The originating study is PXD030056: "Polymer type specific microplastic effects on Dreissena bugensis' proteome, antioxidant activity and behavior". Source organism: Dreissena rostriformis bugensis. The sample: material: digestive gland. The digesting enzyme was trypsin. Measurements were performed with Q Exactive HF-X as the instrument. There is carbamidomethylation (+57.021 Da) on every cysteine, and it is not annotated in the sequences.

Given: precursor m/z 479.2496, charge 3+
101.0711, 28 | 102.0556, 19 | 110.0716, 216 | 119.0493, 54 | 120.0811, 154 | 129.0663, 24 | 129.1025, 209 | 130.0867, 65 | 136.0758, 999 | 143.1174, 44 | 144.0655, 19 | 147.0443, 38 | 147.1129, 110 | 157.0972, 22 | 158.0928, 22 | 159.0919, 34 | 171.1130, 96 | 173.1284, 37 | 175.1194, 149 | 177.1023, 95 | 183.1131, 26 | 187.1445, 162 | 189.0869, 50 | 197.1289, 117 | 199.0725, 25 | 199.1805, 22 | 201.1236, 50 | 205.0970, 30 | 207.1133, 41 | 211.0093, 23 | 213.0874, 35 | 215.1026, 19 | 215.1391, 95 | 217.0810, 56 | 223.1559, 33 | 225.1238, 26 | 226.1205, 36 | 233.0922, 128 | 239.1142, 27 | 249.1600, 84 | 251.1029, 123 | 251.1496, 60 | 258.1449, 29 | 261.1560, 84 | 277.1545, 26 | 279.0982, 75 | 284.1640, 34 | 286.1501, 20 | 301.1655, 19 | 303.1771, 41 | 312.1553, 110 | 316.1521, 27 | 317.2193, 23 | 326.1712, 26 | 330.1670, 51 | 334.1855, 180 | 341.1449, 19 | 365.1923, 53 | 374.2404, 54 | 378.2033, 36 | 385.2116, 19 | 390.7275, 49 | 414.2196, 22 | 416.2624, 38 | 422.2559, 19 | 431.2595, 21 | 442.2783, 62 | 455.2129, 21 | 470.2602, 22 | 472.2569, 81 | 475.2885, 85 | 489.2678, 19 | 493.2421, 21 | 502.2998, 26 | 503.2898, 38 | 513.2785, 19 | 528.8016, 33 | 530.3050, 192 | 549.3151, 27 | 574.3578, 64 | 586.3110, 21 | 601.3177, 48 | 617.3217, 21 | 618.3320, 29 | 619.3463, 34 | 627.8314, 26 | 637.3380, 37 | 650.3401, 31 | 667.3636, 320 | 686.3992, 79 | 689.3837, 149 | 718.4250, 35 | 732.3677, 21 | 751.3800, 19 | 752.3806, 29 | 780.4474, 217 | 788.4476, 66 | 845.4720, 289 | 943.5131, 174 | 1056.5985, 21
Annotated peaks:
ion	m/z
y1+ +R	175.12
y2+ +Q	303.18
y3+ +I	416.26
y4+ +N	530.31
y5+ +H	667.36
y5++	334.19
y6+ +L	780.45
y6++	390.73
y7+ +Y	943.51
y7++	472.26
y8+ +L	1056.60
y8++	528.80
b2+ +YD	279.10
y1-NH3+	158.09
y2-NH3+	286.15
y4-NH3+	513.28
y5-NH3+	650.34
y10-H2O++	627.83
a2+	251.10
internal TL-CO	187.14
internal DT-CO	189.09
internal TL-H2O	197.13
internal DT-H2O	199.07
internal TL	215.14
internal DT	217.08
internal LH-CO	223.16
internal LY-CO	249.16
internal LH	251.15
internal LY	277.15
internal DTL-H2O	312.16
internal DTL	330.17
internal LHN	365.19
internal TLY	378.20
immonium Q	101.07
immonium H	110.07
immonium Y	136.08
Putative peptide: YDTLYLHNIQR 99%
Modified residues: none | Elemental formula: C65H98N18O19 | Monoisotopic mass: 1434.7256 Da | Error: +1.0 ppm | Intensity explained: 56% | Bond coverage: 9 of 10 | Protein match: Uncharacterized protein (DPMN_088269, A0A9D4KUR2) | Precursor neutral mass: 1434.727 Da | Specificity: one end was not made by the enzyme | Residues the ladder does not order: Y1-D2